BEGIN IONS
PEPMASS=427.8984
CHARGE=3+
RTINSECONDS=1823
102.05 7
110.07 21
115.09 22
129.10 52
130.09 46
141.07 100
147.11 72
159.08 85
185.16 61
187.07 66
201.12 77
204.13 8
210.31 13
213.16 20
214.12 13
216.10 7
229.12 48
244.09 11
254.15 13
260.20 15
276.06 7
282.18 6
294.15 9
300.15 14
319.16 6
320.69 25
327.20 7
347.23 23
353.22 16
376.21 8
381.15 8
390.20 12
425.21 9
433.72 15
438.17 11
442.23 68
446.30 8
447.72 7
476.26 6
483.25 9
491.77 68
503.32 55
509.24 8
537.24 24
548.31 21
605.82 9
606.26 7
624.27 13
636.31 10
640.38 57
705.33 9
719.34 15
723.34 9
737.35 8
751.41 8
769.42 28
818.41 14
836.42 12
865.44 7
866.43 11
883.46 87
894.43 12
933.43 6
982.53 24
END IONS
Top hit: ADLVNEHGVSIK
Confidence: secure
Also possible: none
Modified residues: none
Chemical formula: C55H92N16O19
Monoisotopic mass: 1280.6725 Da
Precursor mass error: +0.7 ppm
Bond coverage: 11 of 11
Protein match: Hemicentin-1-like (LOC116296164, A0A6P8I5H0)
Precursor neutral mass: 1280.673 Da
Order not shown by the fragments: none
Annotation: 102.05 = immonium E, 110.07 = immonium H, 129.10 = y1-H2O, 130.09 = y1-NH3, 147.11 = y1, 159.08 = a2, 185.16 = int(LV-CO), 187.07 = b2, 201.12 = int(SI), 213.16 = int(LV), 214.12 = int(VN), 216.10 = int(NE-CO), 229.12 = int(DL), 244.09 = int(NE), 260.20 = y2, 294.15 = int(HGV), 300.15 = b3, 320.69 = y6++, 327.20 = int(LVN), 347.23 = y3, 376.21 = y7-H2O++, 381.15 = int(NEH), 433.72 = y8-NH3++, 438.17 = int(NEHG), 442.23 = y8++, 446.30 = y4, 483.25 = y9-NH3++, 491.77 = y9++, 503.32 = y5, 548.31 = y10++, 605.82 = y11++, 640.38 = y6, 751.41 = y7-H2O, 769.42 = y7, 865.44 = y8-H2O, 866.43 = y8-NH3, 883.46 = y8, 982.53 = y9

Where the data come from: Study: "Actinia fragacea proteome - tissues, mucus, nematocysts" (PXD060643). Source organism: Actinia fragacea. Recorded for this sample: material: nematocysts; extract: SDT buffer protein extract, trypsin digest. Protein digestion was performed with trypsin. Instrument of acquisition: Q Exactive HF.